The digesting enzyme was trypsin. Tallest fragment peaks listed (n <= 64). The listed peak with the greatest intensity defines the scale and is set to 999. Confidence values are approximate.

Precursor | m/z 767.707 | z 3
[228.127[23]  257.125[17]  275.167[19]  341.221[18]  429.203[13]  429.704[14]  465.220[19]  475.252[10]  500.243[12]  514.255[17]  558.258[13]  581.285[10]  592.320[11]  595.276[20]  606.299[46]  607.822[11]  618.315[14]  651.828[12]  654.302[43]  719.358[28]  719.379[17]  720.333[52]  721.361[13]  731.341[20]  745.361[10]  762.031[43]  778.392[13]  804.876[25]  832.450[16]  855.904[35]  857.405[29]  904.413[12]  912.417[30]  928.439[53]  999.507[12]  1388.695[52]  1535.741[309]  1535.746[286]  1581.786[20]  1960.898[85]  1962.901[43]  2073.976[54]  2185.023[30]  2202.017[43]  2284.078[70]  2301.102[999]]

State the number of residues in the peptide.
Number of residues: 20.

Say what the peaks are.
475.252 is y4, 606.299 is y5 +M, 720.333 is y6 +N, 857.405 is y7 +H, 429.203 is y7++, 928.439 is y8 +A, 500.243 is y9++ +A, 731.341 is y13++, 804.876 is y14++ +F, 912.417 is y16++ +NT, 1960.898 is y17 +H, 654.302 is y17+++, 2073.976 is y18 +L, 2202.017 is y19 +Q, 341.221 is b3 +VQL, 592.320 is b5 +HN, 595.276 is b10++, 651.828 is b11++ +L, 1581.786 is b14 +AAH, 2185.023 is y19-NH3, 762.031 is p-NH3+++, 2301.102 is p, 429.704 is y7++ iso1

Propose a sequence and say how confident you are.
VQLHNTFGEYLAAHNMTQAR - 99%